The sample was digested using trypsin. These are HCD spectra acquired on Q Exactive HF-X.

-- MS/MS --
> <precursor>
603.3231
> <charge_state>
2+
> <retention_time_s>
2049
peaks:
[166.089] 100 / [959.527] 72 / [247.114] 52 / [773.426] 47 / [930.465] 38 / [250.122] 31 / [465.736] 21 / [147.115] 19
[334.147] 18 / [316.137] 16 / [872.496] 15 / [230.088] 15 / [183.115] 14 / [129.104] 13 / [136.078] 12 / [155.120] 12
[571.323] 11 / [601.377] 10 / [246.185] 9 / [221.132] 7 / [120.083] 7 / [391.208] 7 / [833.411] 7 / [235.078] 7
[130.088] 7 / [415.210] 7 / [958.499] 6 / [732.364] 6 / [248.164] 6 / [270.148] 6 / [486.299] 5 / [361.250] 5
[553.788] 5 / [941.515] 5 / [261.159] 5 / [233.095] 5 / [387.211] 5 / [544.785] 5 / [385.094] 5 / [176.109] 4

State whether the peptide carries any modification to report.
Yes. To report: oxidation on M2.

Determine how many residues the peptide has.
11 residues long.

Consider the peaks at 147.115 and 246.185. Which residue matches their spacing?
Gap 99.070: valine (V), residue mass 99.068.

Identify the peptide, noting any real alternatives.
VM[Oxidation]SVGDNQLVK (confidence 0.99)

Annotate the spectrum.
959.527: y9; 247.114: b2; 773.426: y7; 147.115: y1; 334.147: b3; 316.137: b3-H2O; 872.496: y8; 183.115: b2-CH4SO; 129.104: y1-H2O; 571.323: prec-CH4SO(2+); 601.377: y5; 246.185: y2; 235.078: internal-M[Oxidation]S; 130.088: y1-NH3; 415.210: b4-H2O; 270.148: b3-CH4SO; 553.788: y10(2+); 941.515: y9-H2O; 544.785: y10-H2O(2+)

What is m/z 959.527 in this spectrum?
What appears at m/z 959.527 is y9, namely the last 9 residues (SVGDNQLVK), charge 1+.

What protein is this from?
Glyceraldehyde-3-phosphate dehydrogenase (gap, A0AAW9JVP1, Carnobacterium maltaromaticum), residues 298 to 308.

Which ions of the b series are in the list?
b2 and b3.